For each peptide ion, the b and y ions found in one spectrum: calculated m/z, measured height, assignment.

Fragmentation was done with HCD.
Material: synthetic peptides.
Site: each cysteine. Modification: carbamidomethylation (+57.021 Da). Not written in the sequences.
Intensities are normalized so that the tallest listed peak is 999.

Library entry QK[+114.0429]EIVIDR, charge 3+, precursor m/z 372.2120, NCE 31
175.119 539 y1
202.119 30 y3^2
290.146 300 y2
371.204 30 b2
403.230 999 y3
500.246 140 b3
502.298 380 y4
613.330 20 b4
615.382 70 y5
744.425 60 y6

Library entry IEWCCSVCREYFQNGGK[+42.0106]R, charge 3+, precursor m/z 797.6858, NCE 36
175.119 390 y1
243.134 300 b2
459.267 70 y4
573.310 130 y5
701.369 120 y6
728.841 260 y11^2
778.375 140 y12^2
821.891 420 y13^2
848.437 250 y7
901.907 999 y14^2
981.922 899 y15^2
1011.501 80 y8
1074.962 719 y16^2
1139.483 330 y17^2
1140.543 90 y9

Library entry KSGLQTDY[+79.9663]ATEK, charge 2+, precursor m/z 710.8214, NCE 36
147.113 860 y1
216.134 279 b2
273.156 93 b3
276.155 488 y2
377.203 488 y3
448.240 349 y4
487.205 93 b8^2
514.298 209 b5
615.346 139 b6
691.270 674 y5
730.373 511 b7
806.297 418 y6
907.344 999 y7
973.403 256 b8
1035.403 93 y8
1044.440 279 b9
1145.487 93 b10
1148.487 163 y9
1205.509 441 y10
1274.530 349 b11
1292.541 697 y11

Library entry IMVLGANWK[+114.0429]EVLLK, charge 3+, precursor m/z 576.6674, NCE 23
147.113 20 y1
245.132 270 b2
260.197 20 y2
344.200 90 b3
373.281 20 y3
457.284 30 b4
515.308 20 y7^2
572.330 20 y8^2
601.392 30 y5
607.848 20 y9^2
636.359 210 y10^2
692.901 310 y11^2
734.903 10 b12^2
742.435 999 y12^2
807.955 260 y13^2
843.530 20 y6

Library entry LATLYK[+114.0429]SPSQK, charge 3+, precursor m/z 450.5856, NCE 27
147.113 120 y1
185.128 440 b2
230.132 120 y4^2
273.648 40 y5^2
275.171 70 y2
286.176 210 b3
362.203 170 y3
394.717 140 y6^2
399.260 40 b4
459.256 879 y4
476.248 589 y7^2
532.790 230 y8^2
546.288 999 y5
562.324 100 b5
583.314 210 y9^2
618.833 180 y10^2
788.426 430 y6
804.461 20 b6
951.489 589 y7
1064.573 70 y8

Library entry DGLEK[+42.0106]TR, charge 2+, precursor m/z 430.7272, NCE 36
173.056 90 b2
175.119 160 y1
276.167 190 y2
286.140 20 b3
446.272 430 y3
575.315 999 y4
585.288 10 b5
688.399 110 y5
745.420 30 y6

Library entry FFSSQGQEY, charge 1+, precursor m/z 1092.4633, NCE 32
182.081 230 y1
295.144 999 b2
311.124 110 y2
382.176 430 b3
439.182 90 y3
469.208 70 b4
597.267 130 b5
624.262 50 y5
654.288 100 b6
711.294 60 y6
782.347 50 b7
911.389 30 b8

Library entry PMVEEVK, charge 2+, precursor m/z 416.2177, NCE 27
147.113 250 y1
229.101 380 b2
246.181 460 y2
328.169 130 b3
375.224 90 y3
457.212 140 b4
504.266 210 y4
586.254 230 b5
603.335 939 y5
734.375 999 y6